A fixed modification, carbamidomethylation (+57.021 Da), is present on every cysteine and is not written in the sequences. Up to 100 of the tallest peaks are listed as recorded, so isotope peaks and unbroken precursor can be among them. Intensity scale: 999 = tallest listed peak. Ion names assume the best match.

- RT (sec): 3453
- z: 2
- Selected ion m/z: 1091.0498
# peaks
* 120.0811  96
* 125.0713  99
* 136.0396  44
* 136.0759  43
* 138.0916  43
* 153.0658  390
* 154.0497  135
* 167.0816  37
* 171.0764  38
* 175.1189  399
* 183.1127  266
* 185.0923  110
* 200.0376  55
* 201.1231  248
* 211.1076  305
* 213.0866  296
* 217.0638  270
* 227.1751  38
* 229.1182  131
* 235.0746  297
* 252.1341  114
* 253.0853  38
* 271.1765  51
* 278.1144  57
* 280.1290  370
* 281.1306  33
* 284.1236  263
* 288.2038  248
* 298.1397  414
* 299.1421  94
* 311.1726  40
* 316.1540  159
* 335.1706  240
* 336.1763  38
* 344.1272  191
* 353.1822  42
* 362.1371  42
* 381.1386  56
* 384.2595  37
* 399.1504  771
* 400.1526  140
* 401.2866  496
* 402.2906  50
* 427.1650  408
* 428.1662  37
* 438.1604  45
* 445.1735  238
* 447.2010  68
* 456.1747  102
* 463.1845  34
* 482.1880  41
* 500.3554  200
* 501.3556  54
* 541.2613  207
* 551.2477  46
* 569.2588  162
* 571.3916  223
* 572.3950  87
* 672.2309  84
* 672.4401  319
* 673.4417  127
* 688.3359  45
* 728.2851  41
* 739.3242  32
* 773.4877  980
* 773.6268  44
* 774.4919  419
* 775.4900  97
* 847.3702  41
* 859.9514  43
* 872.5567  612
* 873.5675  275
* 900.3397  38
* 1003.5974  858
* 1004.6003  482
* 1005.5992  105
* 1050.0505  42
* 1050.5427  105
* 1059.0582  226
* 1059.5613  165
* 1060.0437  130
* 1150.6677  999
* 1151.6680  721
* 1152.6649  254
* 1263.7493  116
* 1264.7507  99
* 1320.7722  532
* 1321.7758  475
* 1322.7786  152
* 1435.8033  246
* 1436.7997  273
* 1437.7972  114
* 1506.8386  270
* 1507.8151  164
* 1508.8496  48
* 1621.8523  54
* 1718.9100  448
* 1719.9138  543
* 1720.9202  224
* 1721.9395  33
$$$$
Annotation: 120.0811 is F immonium, 175.1189 is y1, 185.0923 is internal PD-CO, 201.1231 is a2, 211.1076 is b2-H2O, 213.0866 is internal PD, 217.0638 is internal SM[Oxidation]-H2O, 227.1751 is internal II, 229.1182 is b2, 235.0746 is internal SM[Oxidation], 271.1765 is y2-NH3, 284.1236 is internal PDA, 288.2038 is y2, 298.1397 is b3-H2O, 299.1421 is b3-H2O M+1, 316.1540 is b3, 384.2595 is y3-NH3, 399.1504 is internal PDAD, 400.1526 is internal PDAD M+1, 401.2866 is y3, 402.2906 is y3 M+1, 445.1735 is b4-H2O, 456.1747 is internal PDADG, 463.1845 is b4, 500.3554 is y4, 501.3556 is y4 M+1, 569.2588 is internal PDADGL, 571.3916 is y5, 572.3950 is y5 M+1, 672.4401 is y6, 673.4417 is y6 M+1, 728.2851 is b7-H2O, 773.4877 is y7, 774.4919 is y7 M+1, 775.4900 is y7 M+2, 872.5567 is y8, 873.5675 is y8 M+1, 900.3397 is b9-H2O, 1003.5974 is y9, 1004.6003 is y9 M+1, 1005.5992 is y9 M+2, 1059.0582 is precursor-CH4SO²⁺, 1059.5613 is precursor-CH4SO²⁺ M+1, 1150.6677 is y10, 1151.6680 is y10 M+1, 1152.6649 is y10 M+2, 1263.7493 is y11, 1264.7507 is y11 M+1, 1320.7722 is y12, 1321.7758 is y12 M+1, 1322.7786 is y12 M+2, 1435.8033 is y13, 1436.7997 is y13 M+1, 1437.7972 is y13 M+2, 1506.8386 is y14, 1621.8523 is y15, 1718.9100 is y16, 1719.9138 is y16 M+1, 1720.9202 is y16 M+2
Candidate: EVSM[Oxidation]PDADGLFMVTTAVIIR
Confidence: secure, 99%
Other possibilities: none found
Modifications: oxidation on M4; Chemical formula: C95H157N23O31S2; Calculated mass: 2180.0857 Da; Explained intensity: 80%; Protein: Butyrophilin subfamily 2 member A1 (BTN2A1, Q7KYR7); Neutral mass: 2180.085 Da; Order not fixed by the main ion series: E1-V2

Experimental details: Derived from Homo sapiens. Protease used: trypsin. MS2 fragmentation method: HCD.